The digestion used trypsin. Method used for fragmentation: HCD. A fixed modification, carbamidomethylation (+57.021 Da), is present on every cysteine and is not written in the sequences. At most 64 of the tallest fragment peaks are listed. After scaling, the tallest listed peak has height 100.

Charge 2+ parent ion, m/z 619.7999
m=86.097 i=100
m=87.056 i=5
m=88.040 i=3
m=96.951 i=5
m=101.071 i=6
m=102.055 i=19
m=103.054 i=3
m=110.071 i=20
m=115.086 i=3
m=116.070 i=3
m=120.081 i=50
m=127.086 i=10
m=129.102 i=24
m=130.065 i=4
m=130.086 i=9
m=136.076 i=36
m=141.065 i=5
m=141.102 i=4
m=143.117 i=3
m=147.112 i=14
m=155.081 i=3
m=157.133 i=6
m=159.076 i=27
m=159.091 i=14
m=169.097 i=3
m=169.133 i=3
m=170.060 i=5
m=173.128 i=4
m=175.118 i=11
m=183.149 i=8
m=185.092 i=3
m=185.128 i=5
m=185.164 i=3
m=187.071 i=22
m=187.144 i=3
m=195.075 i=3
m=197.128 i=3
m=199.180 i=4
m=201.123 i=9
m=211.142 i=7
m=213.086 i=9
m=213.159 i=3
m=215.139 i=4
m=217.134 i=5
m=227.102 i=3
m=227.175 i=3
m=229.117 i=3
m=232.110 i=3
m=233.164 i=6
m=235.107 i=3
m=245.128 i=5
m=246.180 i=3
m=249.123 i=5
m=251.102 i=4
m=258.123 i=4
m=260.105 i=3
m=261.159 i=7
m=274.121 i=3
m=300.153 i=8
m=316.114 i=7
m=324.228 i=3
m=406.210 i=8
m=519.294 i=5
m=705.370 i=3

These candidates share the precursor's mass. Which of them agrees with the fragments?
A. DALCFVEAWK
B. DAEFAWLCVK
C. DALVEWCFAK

The answer is DAEFAWLCVK, option B. Matching the b and y ions to the spectrum gives 3 for A, 7 for B and 3 for C.

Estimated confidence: confident, 99%
Interpreted peaks: 86.097 is Imm-L/I, 88.040 is a1, 102.055 is Imm-E, 120.081 is Imm-F, 129.102 is y1-H2O, 130.086 is y1-NH3, 147.112 is y1, 159.076 is a2, 159.091 is Imm-W, 187.071 is b2, 232.110 is internal CV-CO, 246.180 is y2, 258.123 is internal AW, 260.105 is internal CV, 274.121 is internal LC, 316.114 is b3, 406.210 is y3, 519.294 is y4, 705.370 is y5